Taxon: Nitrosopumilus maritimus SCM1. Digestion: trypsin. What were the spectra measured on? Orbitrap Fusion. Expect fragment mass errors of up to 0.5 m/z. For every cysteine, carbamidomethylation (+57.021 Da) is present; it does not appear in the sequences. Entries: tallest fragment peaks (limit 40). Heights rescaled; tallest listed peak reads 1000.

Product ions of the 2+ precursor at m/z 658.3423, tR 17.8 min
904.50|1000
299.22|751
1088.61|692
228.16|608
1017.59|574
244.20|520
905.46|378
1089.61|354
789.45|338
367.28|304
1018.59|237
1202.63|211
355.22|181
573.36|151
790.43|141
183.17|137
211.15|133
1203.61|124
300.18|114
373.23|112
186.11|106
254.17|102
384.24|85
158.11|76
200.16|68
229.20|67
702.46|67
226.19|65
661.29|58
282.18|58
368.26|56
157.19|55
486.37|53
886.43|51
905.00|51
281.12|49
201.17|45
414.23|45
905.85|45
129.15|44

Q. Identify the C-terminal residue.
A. Lysine, symbol K.

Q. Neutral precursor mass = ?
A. (m/z − 1.00728) × 2 = 1314.670 Da.

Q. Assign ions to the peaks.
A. y1-H2O 129.15; a2 200.16; b2-NH3 211.15; y2-H2O 226.19; b2 228.16; y2 244.20; b3-H2O 281.12; b3-NH3 282.18; b3 299.22; y3-H2O 355.22; y3 373.23; a4 384.24; y4 486.37; y5 573.36; y6 702.46; y7 789.45; y7 isotope 790.43; y8-H2O 886.43; y8 904.50; y9 1017.59; y9 isotope 1018.59; y10 1088.61; y10 isotope 1089.61; y11 1202.63; y11 isotope 1203.61

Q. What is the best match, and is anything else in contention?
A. INALDSESIEPK
Estimated confidence: 0.99

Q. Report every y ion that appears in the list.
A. y2, y3, y4, y5, y6, y7, y8, y9, y10 and y11.

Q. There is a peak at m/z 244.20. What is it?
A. Assignment for m/z 244.20: y2, i.e. the last 2 residues (PK), charge 1+.

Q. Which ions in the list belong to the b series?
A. b2 and b3.